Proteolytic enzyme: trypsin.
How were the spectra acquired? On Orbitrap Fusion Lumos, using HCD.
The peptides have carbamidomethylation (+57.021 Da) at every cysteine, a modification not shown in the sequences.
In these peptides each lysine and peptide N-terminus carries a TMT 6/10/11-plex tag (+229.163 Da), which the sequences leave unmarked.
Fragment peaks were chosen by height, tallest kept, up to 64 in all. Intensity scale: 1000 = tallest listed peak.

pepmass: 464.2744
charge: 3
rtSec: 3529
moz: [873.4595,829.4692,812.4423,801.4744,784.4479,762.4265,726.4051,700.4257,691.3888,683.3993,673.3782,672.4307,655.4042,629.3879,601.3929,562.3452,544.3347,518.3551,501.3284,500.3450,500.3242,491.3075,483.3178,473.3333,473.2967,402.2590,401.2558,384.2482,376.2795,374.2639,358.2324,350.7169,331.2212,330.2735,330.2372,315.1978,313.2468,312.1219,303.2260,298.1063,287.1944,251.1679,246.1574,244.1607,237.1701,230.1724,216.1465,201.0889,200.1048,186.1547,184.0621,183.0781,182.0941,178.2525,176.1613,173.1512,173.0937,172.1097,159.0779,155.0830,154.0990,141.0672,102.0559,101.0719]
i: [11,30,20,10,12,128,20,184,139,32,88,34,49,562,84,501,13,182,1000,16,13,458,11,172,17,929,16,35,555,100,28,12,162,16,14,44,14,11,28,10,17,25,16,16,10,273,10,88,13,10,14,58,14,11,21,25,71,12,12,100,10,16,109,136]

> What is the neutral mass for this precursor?
Computed: 1389.801 Da. Method: (m/z − 1.00728) × 3.

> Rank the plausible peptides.
TAVQAEADK
Conf.: 99%
Other contenders: none

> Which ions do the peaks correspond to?
501.3284 b3 | 402.2590 b2 | 629.3879 b4 | 376.2795 y1 | 562.3452 y3 | 491.3075 y2 | 230.1724 intact tag | 700.4257 b5 | 473.3333 a3 | 331.2212 b1 | 691.3888 y4 | 101.0719 Q immonium | 762.4265 y5 | 102.0559 E immonium | 374.2639 a2 | 673.3782 y4-H2O | 201.0889 internal AE | 601.3929 a4 | 173.0937 internal AE-CO | 183.0781 internal AE-H2O | 384.2482 b2-H2O | 672.4307 a5 | 683.3993 b5-NH3 | 829.4692 b6 | 303.2260 a1 | 812.4423 b6-NH3 | 473.2967 y2-H2O | 246.1574 y2++ | 200.1048 internal QA | 544.3347 y3-H2O | 172.1097 internal QA-CO | 873.4595 y6-NH3 | 483.3178 b3-H2O | 801.4744 a6

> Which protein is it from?
Extracellular solute-binding protein family 3 (Dhaf_1043, B8FZM9), residues 178 to 186.

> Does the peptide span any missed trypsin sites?
No.

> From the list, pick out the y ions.
y1, y2, y3, y4 and y5.

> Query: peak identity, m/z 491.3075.
m/z 491.3075 corresponds to y2, i.e. the last 2 residues (DK), charge 1+.